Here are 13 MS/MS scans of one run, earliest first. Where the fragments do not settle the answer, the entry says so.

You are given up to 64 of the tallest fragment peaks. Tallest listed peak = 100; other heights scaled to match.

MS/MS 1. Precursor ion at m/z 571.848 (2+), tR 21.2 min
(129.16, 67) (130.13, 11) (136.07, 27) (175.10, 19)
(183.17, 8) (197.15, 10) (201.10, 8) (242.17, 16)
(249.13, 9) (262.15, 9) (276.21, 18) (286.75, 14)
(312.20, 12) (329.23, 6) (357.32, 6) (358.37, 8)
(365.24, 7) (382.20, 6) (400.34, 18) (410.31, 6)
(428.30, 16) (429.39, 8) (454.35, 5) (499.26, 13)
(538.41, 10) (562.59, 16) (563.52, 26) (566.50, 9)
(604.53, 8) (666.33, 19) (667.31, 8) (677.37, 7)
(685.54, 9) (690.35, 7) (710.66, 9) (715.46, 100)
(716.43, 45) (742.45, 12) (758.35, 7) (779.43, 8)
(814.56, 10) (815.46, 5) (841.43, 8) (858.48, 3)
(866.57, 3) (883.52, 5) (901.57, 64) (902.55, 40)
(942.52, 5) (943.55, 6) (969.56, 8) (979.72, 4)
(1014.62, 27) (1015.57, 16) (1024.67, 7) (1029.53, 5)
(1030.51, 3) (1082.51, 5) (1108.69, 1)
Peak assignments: 175.10 (y1) | 242.17 (b2) | 262.15 (y2) | 312.20 (b3-NH3) | 329.23 (b3) | 358.37 (y7²⁺) | 400.34 (a4) | 410.31 (b4-H2O) | 428.30 (b4) | 666.33 (b7-NH3) | 667.31 (b7-NH3+i) | 715.46 (y7) | 716.43 (y7+i) | 814.56 (y8) | 815.46 (y8+i) | 883.52 (y9-H2O) | 901.57 (y9) | 902.55 (y9+i) | 1014.62 (y10) | 1015.57 (y10+i)
Shortlist: {"KLSVPASVVSR": 0.95}
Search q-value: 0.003
From protein: Ankyrin repeat and KH domain containing 1 (Ankhd1, E9PUR0)
Measured neutral mass: 1141.681 Da

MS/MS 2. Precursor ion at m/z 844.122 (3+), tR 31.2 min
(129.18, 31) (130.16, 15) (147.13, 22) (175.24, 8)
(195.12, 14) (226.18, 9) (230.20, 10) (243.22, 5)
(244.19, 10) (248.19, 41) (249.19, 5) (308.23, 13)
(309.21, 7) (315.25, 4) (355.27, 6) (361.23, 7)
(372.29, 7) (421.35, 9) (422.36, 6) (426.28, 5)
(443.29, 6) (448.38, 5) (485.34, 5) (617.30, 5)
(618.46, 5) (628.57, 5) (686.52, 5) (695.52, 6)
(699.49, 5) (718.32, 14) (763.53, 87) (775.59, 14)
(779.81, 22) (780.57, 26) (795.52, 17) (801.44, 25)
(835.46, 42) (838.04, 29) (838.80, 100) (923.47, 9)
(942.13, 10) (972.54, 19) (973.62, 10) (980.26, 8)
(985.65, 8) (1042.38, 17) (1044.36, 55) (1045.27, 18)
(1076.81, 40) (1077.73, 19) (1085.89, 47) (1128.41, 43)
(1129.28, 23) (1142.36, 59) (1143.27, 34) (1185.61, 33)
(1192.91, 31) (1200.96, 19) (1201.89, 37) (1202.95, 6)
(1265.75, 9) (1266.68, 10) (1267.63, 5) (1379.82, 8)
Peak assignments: 129.18 (y1-H2O) | 147.13 (y1) | 226.18 (b2-H2O) | 230.20 (y2-H2O) | 244.19 (b2) | 248.19 (y2) | 361.23 (y3) | 426.28 (b4-H2O) | 448.38 (y4) | 699.49 (b12-H2O²⁺) | 763.53 (y20³⁺) | 779.81 (y14²⁺) | 795.52 (b21³⁺ or y21-H2O³⁺) | 801.44 (y21³⁺) | 942.13 (b16²⁺) | 972.54 (b8) | 973.62 (b8+i) | 980.26 (y17²⁺) | 985.65 (b17²⁺) | 1042.38 (b18²⁺ or b9-NH3) | 1044.36 (y18²⁺) | 1076.81 (b19-H2O²⁺) | 1085.89 (b19²⁺) | 1142.36 (b20²⁺) | 1192.91 (b21²⁺) | 1201.89 (y21²⁺)
Shortlist: {"KDTVQREDSLSRPQLESLSITK": 0.98}
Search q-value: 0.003
From protein: Probable helicase senataxin (Setx, A2AKX3)
Measured neutral mass: 2529.344 Da

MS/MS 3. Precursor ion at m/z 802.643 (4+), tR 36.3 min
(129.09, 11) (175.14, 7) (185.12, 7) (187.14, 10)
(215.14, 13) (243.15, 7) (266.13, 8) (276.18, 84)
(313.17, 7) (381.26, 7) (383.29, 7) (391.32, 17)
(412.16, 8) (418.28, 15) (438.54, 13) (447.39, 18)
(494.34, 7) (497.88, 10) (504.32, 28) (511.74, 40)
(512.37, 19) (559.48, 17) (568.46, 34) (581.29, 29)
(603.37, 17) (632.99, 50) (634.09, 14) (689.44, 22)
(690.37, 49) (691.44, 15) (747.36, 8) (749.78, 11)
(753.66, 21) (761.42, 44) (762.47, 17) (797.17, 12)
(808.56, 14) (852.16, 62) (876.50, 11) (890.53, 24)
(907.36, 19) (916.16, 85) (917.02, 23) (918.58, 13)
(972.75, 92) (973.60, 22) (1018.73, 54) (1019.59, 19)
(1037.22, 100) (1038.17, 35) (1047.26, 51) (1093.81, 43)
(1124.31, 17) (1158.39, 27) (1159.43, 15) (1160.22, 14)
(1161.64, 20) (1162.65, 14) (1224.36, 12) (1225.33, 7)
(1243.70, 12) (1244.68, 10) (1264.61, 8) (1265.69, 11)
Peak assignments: 175.14 (y1) | 266.13 (b2) | 276.18 (y2) | 383.29 (b7²⁺) | 391.32 (y3) | 447.39 (b8²⁺) | 504.32 (y4) | 511.74 (b9²⁺) | 568.46 (b10²⁺ or y17³⁺) | 581.29 (b5) | 603.37 (y5) | 632.99 (b11²⁺) | 689.44 (b12²⁺) | 690.37 (y6) | 691.44 (y6+i) | 747.36 (b7-H2O) | 749.78 (b21³⁺) | 753.66 (b13²⁺) | 761.42 (y7) | 762.47 (y7+i) | 797.17 (b14²⁺) | 808.56 (y16²⁺) | 852.16 (y17²⁺) | 876.50 (y25³⁺ or b8-NH3) | 890.53 (y8) | 916.16 (y18²⁺) | 918.58 (b16²⁺) | 972.75 (y19²⁺) | 1018.73 (b18²⁺) | 1037.22 (y20²⁺) | 1047.26 (b19²⁺) | 1093.81 (y21²⁺) | 1124.31 (b21²⁺) | 1158.39 (y22²⁺) | 1224.36 (b23²⁺) | 1264.61 (b11) | 1265.69 (y24²⁺)
Shortlist: {"HKDEAPSQELELQSSRAEGPGAEASVLDTR": 0.99}
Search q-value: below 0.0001
From protein: Supervillin (Svil, Q8K4L3)
Measured neutral mass: 3206.543 Da

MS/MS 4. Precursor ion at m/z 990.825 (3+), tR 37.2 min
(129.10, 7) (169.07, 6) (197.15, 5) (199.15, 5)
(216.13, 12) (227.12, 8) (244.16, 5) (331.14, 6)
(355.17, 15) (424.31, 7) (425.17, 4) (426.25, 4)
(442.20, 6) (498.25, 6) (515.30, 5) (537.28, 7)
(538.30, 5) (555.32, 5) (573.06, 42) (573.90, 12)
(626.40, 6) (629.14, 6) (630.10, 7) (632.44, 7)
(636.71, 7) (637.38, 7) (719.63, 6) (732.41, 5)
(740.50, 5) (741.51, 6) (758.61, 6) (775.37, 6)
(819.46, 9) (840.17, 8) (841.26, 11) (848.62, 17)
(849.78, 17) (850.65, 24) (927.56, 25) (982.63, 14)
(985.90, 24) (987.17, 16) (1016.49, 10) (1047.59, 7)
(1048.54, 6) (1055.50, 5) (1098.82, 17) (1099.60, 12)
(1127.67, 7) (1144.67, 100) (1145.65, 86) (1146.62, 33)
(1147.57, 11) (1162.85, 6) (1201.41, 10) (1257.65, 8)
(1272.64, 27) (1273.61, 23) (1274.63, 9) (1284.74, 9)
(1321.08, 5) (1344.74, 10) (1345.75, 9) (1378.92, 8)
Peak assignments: 129.10 (y1-H2O) | 199.15 (b2-NH3) | 216.13 (b2) | 331.14 (b3) | 573.06 (y10²⁺) | 632.44 (y5) | 775.37 (b7) | 848.62 (b16-H2O²⁺) | 985.90 (y18²⁺) | 1047.59 (y9) | 1098.82 (y20²⁺) | 1127.67 (y10-NH3) | 1144.67 (y10) | 1145.65 (y10+i) | 1162.85 (y21²⁺) | 1257.65 (y11) | 1272.64 (b12) | 1273.61 (b12+i) | 1344.74 (y12) | 1345.75 (y12+i)
Shortlist: {"SQDTTNKPQSNAPEQSLPVNCVSELRK": 0.90}
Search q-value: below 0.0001
From protein: Actin filament-associated protein 1-like 1 (Afap1l1, Q8BZI0)
Measured neutral mass: 2969.453 Da

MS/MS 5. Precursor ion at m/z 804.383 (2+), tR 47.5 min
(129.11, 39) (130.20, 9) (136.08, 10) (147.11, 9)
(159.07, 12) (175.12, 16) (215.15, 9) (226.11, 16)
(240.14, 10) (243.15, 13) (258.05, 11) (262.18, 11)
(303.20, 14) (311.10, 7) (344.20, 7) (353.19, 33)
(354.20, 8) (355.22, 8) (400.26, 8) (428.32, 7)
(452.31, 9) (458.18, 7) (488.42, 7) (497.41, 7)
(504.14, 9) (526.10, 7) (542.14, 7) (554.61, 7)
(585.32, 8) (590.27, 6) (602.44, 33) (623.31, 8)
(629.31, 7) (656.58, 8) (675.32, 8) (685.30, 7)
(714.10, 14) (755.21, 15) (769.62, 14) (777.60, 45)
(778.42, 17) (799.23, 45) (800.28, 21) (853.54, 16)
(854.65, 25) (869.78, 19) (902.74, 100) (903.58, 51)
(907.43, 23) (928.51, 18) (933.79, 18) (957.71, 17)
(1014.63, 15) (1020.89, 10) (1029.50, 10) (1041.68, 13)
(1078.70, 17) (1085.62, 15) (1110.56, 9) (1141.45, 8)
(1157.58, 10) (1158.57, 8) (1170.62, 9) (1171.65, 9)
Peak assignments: no assignments
Shortlist: no peptide assigned
Measured neutral mass: 1606.751 Da

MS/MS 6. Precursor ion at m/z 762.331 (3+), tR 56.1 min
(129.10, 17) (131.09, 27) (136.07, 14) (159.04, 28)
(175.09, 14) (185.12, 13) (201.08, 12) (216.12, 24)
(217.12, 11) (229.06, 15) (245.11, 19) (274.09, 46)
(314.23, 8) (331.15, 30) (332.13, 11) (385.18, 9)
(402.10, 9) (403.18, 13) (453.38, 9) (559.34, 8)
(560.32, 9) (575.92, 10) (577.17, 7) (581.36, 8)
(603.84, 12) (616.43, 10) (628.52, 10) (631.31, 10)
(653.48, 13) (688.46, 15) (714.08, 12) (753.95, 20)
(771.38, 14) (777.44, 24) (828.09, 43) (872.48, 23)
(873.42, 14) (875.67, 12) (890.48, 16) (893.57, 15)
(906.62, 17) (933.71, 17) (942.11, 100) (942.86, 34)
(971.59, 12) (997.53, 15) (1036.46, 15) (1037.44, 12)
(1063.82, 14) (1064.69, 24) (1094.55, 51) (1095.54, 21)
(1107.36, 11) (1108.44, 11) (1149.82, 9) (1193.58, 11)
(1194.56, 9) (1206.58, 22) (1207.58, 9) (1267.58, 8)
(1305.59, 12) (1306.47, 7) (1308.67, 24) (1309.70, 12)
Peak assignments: no assignments
Shortlist: unassigned
Measured neutral mass: 2283.971 Da

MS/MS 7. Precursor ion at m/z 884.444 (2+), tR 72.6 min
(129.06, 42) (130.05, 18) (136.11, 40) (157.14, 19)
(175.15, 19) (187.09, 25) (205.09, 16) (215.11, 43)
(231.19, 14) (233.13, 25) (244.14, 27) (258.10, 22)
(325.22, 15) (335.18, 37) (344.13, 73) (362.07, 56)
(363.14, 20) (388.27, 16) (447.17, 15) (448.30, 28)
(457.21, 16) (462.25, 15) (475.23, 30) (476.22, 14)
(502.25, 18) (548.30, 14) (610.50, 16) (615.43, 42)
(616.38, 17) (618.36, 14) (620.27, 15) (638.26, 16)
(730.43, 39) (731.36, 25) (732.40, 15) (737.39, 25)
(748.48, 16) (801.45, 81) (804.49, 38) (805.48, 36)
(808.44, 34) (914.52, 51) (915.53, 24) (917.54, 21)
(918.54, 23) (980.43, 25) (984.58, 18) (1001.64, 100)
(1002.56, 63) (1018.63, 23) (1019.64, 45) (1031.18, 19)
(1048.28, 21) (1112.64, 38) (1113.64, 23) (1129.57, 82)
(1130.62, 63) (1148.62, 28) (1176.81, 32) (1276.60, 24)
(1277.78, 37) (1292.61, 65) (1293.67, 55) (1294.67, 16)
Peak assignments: no assignments
Shortlist: unidentified
Measured neutral mass: 1766.873 Da

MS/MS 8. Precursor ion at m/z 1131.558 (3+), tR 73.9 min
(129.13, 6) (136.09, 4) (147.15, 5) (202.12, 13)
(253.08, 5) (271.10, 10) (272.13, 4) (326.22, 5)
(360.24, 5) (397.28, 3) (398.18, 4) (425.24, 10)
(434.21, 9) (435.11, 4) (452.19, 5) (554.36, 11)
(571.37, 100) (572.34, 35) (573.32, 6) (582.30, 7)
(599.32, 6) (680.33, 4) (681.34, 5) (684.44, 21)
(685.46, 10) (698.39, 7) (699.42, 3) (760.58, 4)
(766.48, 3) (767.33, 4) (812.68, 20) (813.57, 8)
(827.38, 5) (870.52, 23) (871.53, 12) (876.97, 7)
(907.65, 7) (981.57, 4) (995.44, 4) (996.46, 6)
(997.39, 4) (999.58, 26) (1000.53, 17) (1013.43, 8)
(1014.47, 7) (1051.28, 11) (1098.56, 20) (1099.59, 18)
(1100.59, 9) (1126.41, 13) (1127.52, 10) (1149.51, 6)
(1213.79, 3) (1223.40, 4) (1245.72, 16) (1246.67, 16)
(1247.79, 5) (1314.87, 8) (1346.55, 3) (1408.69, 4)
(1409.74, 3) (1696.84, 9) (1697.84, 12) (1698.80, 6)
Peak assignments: no assignments
Shortlist: no reliable match
Measured neutral mass: 3391.652 Da

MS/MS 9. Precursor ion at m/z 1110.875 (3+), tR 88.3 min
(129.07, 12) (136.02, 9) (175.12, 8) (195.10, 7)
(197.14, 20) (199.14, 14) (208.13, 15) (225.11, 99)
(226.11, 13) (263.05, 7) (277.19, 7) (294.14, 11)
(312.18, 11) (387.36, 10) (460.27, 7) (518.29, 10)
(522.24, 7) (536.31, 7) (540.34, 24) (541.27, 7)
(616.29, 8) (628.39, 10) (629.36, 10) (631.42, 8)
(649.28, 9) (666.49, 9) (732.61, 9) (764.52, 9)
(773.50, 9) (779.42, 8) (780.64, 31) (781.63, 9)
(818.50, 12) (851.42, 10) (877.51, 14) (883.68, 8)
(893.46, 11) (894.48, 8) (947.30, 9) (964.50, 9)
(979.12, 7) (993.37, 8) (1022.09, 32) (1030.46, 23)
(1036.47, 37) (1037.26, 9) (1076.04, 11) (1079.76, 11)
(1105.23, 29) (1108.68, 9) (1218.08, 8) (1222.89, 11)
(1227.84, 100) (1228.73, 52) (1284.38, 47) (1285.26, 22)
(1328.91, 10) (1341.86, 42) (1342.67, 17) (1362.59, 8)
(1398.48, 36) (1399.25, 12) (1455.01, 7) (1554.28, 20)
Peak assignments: 136.02 (Imm-Y) | 175.12 (y1) | 197.14 (a2) | 225.11 (b2) | 294.14 (a3) | 387.36 (y6²⁺) | 460.27 (y3) | 518.29 (b5-H2O) | 536.31 (b5) | 649.28 (b6) | 764.52 (b7) | 773.50 (y6) | 780.64 (y14²⁺ or y20-H2O³⁺) | 877.51 (b8) | 979.12 (b17²⁺) | 1036.47 (y27³⁺) | 1105.23 (prec-H2O³⁺) | 1227.84 (y21²⁺) | 1284.38 (y22²⁺) | 1341.86 (y23²⁺) | 1398.48 (y24²⁺) | 1455.01 (y25²⁺)
Shortlist: {"SHPTILDIPNQLYYDGELQACADVVDRER": 0.90}
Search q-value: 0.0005
From protein: Putative helicase MOV-10 (Mov10, P23249)
Measured neutral mass: 3329.603 Da

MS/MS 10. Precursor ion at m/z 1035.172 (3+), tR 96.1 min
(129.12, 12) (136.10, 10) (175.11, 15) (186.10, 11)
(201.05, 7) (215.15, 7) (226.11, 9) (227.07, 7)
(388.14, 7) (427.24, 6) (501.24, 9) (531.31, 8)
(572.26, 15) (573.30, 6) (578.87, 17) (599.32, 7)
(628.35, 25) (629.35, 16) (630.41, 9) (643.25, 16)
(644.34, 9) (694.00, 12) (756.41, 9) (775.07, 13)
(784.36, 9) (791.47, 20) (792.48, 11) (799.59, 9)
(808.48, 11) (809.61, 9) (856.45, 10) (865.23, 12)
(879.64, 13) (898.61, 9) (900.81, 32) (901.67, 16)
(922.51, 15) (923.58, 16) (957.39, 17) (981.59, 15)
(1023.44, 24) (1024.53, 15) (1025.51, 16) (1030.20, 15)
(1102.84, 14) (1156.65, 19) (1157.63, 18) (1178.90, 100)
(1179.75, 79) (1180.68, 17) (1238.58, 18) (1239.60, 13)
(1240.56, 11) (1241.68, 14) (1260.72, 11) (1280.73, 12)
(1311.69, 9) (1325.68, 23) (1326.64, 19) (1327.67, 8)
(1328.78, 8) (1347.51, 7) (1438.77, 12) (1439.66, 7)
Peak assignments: no assignments
Shortlist: unidentified
Measured neutral mass: 3102.494 Da

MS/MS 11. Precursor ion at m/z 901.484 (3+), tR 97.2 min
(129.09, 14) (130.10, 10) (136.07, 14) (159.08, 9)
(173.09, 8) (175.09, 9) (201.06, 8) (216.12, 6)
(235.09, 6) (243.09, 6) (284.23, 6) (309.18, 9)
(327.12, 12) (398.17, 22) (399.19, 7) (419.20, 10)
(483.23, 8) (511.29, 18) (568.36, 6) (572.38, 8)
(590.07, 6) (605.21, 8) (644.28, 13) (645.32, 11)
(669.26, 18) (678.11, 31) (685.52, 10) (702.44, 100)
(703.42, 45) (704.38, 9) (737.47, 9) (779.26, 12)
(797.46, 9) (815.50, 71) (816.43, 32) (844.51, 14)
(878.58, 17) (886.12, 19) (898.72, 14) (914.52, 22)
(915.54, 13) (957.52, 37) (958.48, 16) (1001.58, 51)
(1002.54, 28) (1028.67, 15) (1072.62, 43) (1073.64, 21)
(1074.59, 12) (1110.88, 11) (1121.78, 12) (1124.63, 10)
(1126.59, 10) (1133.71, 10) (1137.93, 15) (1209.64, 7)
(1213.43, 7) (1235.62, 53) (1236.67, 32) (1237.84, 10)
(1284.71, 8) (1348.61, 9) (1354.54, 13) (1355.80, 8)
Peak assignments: 136.07 (Imm-Y) | 159.08 (Imm-W) | 173.09 (b3²⁺) | 175.09 (y1) | 216.12 (b2) | 327.12 (b3-NH3) | 419.20 (y3) | 605.21 (y5) | 644.28 (b5) | 678.11 (b12²⁺) | 702.44 (y6) | 703.42 (y6+i) | 797.46 (y7-H2O) | 815.50 (y7) | 816.43 (y7+i) | 844.51 (b7) | 886.12 (b16-H2O²⁺) | 914.52 (y8) | 915.54 (y8+i) | 957.52 (b8) | 958.48 (b8+i) | 1001.58 (y9) | 1002.54 (y9+i) | 1072.62 (y10) | 1073.64 (y10+i) | 1133.71 (b21-H2O²⁺) | 1235.62 (y11) | 1236.67 (y11+i)
Shortlist: {"SKQNWSLLPTQAIYASVLPGELMR": 0.99}
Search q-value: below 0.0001
From protein: Replication factor C subunit 1 (Rfc1, P35601)
Measured neutral mass: 2701.430 Da

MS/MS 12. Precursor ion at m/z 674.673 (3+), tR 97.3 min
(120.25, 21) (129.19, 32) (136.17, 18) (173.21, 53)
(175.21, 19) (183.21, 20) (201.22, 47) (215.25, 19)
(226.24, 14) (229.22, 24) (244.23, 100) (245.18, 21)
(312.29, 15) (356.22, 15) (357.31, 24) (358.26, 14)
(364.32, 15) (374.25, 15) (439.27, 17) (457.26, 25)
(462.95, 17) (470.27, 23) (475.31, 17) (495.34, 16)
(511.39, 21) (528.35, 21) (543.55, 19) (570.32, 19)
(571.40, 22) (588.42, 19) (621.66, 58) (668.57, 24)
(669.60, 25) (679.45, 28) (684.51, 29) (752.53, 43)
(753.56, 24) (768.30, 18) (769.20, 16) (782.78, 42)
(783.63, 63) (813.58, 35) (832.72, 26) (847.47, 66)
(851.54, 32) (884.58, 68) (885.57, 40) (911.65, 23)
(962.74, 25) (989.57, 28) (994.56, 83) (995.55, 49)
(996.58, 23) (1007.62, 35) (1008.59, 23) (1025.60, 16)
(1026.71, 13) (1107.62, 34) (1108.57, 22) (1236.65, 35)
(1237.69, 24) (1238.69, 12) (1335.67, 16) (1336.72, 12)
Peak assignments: no assignments
Shortlist: no peptide assigned
Measured neutral mass: 2020.997 Da

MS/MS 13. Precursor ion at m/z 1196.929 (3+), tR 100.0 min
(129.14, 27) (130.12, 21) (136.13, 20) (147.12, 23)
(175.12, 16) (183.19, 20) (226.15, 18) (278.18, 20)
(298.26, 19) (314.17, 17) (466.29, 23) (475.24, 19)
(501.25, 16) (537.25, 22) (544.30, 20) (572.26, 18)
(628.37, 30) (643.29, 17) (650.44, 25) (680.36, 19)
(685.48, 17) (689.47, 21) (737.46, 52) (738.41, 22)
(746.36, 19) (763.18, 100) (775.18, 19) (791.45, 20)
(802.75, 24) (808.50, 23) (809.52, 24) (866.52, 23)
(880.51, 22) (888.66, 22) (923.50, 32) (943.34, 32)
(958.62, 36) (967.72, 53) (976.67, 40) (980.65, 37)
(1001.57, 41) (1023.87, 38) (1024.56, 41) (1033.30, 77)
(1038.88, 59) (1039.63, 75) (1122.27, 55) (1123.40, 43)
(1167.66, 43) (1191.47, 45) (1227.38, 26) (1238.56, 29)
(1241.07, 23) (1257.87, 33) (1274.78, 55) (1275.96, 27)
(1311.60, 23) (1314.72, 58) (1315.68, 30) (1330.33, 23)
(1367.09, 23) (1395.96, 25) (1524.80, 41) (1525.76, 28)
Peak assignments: 136.13 (Imm-Y) | 175.12 (y1) | 466.29 (y3) | 475.24 (b5) | 501.25 (b10²⁺) | 537.25 (y4) | 643.29 (b7-NH3) | 650.44 (y5) | 737.46 (y6) | 738.41 (y6+i) | 763.18 (y13²⁺) | 775.18 (b15²⁺) | 808.50 (b23³⁺) | 809.52 (b16-H2O²⁺) | 866.52 (b17-H2O²⁺) | 923.50 (y8) | 967.72 (b19-H2O²⁺) | 976.67 (b19²⁺) | 980.65 (b28³⁺) | 1001.57 (b10) | 1033.30 (b20²⁺) | 1038.88 (y28³⁺) | 1167.66 (y10) | 1314.72 (y11) | 1315.68 (y11+i) | 1524.80 (y13) | 1525.76 (y13+i)
Shortlist: {"SGSKDGKDLLALDTFSNDSIPLFEDSVSLAYQR": 0.90}
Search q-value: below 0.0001
From protein: Disks large homolog 5 (Dlg5, E9Q9R9)
Measured neutral mass: 3587.765 Da

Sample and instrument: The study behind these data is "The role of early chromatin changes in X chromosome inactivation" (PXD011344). The sample comes from Mus musculus. Nuclear extracts, anti-FLAG M2 magnetic bead IP, on-bead trypsin/LysC digestion, C18 StageTip desalting; nano-LC on 50 cm C18 column, 100 min gradient, Orbitrap Fusion with HCD fragmentation and ion trap MS2; label-free quantification. Enzyme used for proteolysis: trypsin. Note that the data were acquired on Orbitrap Fusion with HCD fragmentation. Low-resolution MS/MS; allow 0.5 m/z on fragment masses.